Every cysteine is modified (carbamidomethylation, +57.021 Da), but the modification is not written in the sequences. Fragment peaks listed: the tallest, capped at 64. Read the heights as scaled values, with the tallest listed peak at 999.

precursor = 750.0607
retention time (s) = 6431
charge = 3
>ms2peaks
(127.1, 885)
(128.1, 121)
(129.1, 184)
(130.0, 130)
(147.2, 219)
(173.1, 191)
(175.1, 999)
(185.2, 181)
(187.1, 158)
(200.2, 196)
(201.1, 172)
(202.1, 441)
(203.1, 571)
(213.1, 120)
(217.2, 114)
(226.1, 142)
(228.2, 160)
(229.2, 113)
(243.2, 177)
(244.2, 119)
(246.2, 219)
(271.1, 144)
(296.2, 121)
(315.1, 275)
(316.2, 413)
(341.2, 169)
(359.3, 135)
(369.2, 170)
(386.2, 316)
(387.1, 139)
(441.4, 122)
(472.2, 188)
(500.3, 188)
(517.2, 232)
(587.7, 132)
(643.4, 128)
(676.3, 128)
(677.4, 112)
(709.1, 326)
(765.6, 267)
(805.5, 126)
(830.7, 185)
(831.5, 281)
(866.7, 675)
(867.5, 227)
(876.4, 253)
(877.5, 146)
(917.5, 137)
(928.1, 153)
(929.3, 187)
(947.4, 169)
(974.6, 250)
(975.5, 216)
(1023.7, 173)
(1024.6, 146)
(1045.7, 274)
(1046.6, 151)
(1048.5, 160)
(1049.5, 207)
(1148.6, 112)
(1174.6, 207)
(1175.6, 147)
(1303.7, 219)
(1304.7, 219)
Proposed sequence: AMSNIAMLLEEAGSSLRDIVK
Probability correct: 0.99
Modified residues: none; Theoretical neutral mass: 2247.1603 Da; Mass error: -0.0 ppm; Explained intensity: 47%; Bonds covered: 13 of 20; Measured neutral mass: 2247.160 Da; Residues the ladder does not order: A1-M2, S3-I5, A6-M7, S14-L16, R17-D18
Interpreted peaks: 147.2 is y1; 246.2 is y2; 359.3 is y3; 316.2 is y5^2; 917.5 is y8; 974.6 is y9; 1045.7 is y10; 1174.6 is y11; 1303.7 is y12; 709.1 is y13^2; 765.6 is y14^2; 866.7 is y16^2; 1023.7 is y19^2; 203.1 is b2; 517.2 is b5; 129.1 is y1-18; 228.2 is y2-18; 341.2 is y3-18; 643.4 is y12-18^2; 175.1 is a2; 386.2 is b4-18 or y11-18^3; 1046.6 is y10+i; 1175.6 is y11+i; 1304.7 is y12+i

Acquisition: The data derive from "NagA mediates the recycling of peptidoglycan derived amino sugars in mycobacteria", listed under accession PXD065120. This one is from Mycolicibacterium smegmatis. The sample: material: whole cells; medium: Middlebrook 7H9; time: mid-exponential phase (OD600 0.8); genotype: wild type. Enzyme: trypsin. The peptides were measured on Orbitrap Fusion. Fragments were measured at unit resolution, so match them within 0.5 m/z.